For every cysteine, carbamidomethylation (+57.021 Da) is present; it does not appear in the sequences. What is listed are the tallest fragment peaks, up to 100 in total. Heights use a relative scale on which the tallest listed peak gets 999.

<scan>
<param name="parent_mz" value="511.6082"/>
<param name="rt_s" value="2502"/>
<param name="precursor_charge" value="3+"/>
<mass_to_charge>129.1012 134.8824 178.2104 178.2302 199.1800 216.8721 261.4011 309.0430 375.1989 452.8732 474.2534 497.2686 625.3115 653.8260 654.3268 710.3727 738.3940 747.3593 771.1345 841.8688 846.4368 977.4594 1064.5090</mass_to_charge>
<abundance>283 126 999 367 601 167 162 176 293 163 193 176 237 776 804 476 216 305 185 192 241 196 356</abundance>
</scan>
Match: LIK(+114.04)SMVKEDEAR
Chance of being right: 99%
Could also be: -
Mass error: -0.0 ppm | Share of listed intensity explained: 53% | Bond coverage: 7 of 11 | Organism: Homo sapiens | Residues the ladder does not order: K7-D9, E10-R12
Ions assigned:
- y3+, 375.20
- y6+, 747.36
- y7+, 846.44
- y8+, 977.46
- y9+, 1064.51
- y10++, 653.83
- y11++, 710.37
- a2+, 199.18
- y10++ M+1, 654.33

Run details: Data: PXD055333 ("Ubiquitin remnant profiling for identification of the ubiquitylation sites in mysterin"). The sample analysed here came from Homo sapiens. Protease: trypsin. Recorded with HCD fragmentation (instrument: Orbitrap Fusion Lumos).